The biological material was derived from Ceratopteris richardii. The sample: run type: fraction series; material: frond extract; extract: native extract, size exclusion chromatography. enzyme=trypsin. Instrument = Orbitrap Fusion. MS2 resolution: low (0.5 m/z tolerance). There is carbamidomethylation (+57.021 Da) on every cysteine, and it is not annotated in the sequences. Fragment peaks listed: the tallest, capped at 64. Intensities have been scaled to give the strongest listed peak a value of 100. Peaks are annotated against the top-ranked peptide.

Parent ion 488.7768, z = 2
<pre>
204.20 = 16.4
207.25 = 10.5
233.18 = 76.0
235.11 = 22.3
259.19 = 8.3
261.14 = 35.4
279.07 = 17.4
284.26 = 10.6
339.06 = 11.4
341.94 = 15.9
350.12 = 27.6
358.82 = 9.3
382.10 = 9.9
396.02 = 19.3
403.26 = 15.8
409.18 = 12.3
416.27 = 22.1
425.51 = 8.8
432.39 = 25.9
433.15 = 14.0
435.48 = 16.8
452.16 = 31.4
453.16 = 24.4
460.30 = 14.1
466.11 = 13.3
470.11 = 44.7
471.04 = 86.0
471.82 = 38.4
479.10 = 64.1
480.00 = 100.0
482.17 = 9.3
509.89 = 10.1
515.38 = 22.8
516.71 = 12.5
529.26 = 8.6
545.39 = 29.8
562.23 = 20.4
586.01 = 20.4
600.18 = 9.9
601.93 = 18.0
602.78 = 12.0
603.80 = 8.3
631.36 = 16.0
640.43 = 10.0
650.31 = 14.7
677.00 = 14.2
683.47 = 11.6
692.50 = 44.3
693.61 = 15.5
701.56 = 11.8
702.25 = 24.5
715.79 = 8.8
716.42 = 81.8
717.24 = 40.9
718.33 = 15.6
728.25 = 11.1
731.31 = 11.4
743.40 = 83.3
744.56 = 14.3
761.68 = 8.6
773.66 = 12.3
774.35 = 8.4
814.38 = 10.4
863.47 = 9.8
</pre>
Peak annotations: 204.20 = y2+, 233.18 = a2+, 261.14 = b2+, 432.39 = y4+ or b4+, 480.00 = prec-H2O++, 545.39 = y5+ or b5+, 640.43 = b6-H2O+, 716.42 = y7+, 717.24 = y7+ isotope, 773.66 = b7+, 863.47 = y8+
Suggested sequence: IFNGILDGK
Confidence: 0.99
Modifications: none
Precursor mass error: +0.1 ppm
Intensity explained: 30%
Bond coverage: 3 of 8
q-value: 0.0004
Species: Ceratopteris richardii